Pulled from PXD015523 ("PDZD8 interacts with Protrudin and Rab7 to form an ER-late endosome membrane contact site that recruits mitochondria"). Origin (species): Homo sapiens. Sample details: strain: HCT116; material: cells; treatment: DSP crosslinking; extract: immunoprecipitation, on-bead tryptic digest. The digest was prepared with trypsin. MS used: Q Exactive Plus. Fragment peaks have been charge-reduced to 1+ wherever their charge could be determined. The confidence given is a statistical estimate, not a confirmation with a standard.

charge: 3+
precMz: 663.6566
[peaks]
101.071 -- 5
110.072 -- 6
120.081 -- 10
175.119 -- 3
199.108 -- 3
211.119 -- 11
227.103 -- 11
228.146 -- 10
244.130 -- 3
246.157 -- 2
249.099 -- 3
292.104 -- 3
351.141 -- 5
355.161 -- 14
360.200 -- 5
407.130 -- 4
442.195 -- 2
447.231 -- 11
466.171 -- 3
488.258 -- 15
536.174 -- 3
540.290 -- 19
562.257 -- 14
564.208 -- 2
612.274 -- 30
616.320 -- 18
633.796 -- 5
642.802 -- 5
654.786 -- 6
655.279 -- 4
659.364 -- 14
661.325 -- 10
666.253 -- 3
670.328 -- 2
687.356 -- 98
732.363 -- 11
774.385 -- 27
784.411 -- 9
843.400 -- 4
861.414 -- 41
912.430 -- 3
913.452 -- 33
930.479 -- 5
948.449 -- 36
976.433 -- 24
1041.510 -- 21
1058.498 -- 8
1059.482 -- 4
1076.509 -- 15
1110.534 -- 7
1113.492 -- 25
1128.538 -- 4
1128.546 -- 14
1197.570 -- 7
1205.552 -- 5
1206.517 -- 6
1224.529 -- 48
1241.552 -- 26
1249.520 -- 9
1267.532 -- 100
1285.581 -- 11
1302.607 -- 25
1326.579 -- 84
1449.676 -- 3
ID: ARPSQFPEQSSSAQQNAR 99%
Mods: none | Molecular formula: C81H129N29O30 | Share of listed intensity explained: 53% | Backbone bonds with an ion: 14 of 17 | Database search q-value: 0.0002
Marked peaks: 101.071 Q immonium, 120.081 F immonium, 175.119 y1, 199.108 internal PE-CO, 211.119 b2-NH3, 227.103 internal PE, 228.146 b2, 246.157 y2, 355.161 internal PEQ, 360.200 y3, 442.195 internal PEQS, 488.258 y4, 540.290 b5, 616.320 y5, 642.802 b12-H2O^2+, 659.364 a6, 670.328 b6-NH3, 687.356 b6, 774.385 y7, 784.411 b7, 843.400 y8-H2O, 861.414 y8, 913.452 b8, 948.449 y9, 1041.510 b9, 1058.498 y10-H2O, 1059.482 y10-NH3, 1076.509 y10, 1110.534 b10-H2O, 1128.546 b10, 1197.570 b11-H2O, 1205.552 y11, 1285.581 b12-NH3, 1302.607 b12, 1449.676 y13